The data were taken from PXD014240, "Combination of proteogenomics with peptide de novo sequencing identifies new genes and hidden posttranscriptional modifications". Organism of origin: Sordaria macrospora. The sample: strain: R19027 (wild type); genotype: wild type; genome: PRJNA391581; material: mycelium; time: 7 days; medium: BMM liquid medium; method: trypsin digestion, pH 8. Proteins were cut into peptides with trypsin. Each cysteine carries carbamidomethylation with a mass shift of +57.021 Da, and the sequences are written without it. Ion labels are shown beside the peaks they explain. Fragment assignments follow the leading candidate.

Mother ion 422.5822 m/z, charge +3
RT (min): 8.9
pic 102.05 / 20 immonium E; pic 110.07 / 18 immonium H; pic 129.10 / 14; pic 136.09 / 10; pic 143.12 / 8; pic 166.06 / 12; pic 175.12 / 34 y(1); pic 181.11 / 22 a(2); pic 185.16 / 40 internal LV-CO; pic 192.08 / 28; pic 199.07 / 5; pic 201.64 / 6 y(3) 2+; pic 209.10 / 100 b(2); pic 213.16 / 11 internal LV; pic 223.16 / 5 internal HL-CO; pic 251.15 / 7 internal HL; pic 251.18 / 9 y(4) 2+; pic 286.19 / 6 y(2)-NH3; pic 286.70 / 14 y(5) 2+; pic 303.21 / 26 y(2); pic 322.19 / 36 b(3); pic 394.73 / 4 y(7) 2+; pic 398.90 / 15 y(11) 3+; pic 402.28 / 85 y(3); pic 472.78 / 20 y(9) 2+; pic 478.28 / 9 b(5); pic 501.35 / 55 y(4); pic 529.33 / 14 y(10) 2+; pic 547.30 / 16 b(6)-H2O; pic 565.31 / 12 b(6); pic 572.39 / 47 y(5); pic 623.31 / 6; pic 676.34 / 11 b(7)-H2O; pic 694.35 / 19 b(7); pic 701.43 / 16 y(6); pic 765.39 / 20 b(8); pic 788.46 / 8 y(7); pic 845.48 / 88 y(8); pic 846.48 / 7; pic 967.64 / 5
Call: AHLVGSEAVVKR, 0.99
PTMs: none
Monoisotopic mass: 1264.7252 Da
Mass error: -0.3 ppm
Species: Sordaria macrospora
Observed mass: 1264.725 Da